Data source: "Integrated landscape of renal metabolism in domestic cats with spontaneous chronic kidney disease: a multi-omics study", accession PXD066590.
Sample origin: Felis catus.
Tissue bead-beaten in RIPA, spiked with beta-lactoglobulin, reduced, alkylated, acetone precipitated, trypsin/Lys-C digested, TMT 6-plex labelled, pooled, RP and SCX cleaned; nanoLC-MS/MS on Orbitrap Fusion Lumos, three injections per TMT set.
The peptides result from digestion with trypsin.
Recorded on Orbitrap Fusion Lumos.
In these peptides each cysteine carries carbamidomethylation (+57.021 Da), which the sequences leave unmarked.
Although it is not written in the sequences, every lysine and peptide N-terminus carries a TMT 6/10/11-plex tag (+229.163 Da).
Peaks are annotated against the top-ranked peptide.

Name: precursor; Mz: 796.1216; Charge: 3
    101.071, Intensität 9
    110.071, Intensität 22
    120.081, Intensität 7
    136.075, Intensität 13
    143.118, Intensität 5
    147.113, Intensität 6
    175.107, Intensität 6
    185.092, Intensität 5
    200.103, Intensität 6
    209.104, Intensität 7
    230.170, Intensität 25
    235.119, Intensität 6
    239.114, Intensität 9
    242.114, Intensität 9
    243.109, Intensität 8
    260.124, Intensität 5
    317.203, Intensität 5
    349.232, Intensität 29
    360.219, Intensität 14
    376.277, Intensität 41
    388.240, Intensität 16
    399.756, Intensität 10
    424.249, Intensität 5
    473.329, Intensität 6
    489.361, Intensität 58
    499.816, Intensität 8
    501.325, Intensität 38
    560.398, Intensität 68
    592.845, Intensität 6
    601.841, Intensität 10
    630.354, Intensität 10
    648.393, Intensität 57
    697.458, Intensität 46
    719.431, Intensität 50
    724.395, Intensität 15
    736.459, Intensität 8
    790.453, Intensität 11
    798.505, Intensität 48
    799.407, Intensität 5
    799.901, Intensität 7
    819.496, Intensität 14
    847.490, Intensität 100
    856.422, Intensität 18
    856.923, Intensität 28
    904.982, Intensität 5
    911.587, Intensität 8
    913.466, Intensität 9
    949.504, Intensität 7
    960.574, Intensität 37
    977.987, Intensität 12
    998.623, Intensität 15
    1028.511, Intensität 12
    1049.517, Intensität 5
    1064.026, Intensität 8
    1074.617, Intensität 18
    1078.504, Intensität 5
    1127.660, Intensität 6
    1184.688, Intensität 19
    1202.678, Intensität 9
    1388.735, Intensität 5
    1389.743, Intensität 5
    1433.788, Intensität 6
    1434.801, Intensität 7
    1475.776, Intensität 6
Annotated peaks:
mz,ion
101.071,Imm-Q
110.071,Imm-H
120.081,Imm-F
200.103,int. AQ
209.104,int. HA
230.170,cleaved tag
239.114,int. TH
243.109,int. NQ
317.203,b1
349.232,y4^2
376.277,y1
388.240,b2
399.756,y5^2
473.329,a3
489.361,y2
499.816,y7^2
501.325,b3
560.398,y3
592.845,y9^2
648.393,b4
697.458,y4
719.431,b5
790.453,p-17^3
798.505,y5
819.496,a6
847.490,b6
904.982,b15-18^2
911.587,y6
949.504,b16^2
960.574,b7
998.623,y7
1074.617,b8
1127.660,y8
1184.688,y9
1202.678,b9
1388.735,b11
1389.743,b11 isotope
1475.776,b12
Candidate: SALFAQINQGESITHALK (99%)
PTMs: only the fixed ones
Formula: C101[13C]8H178N26[15N]2O31
Theoretical neutral mass: 2385.3422 Da
Share of listed intensity explained: 78%
Backbone bonds with an ion: 17 of 17
Species: Felis catus
Measured neutral mass: 2385.343 Da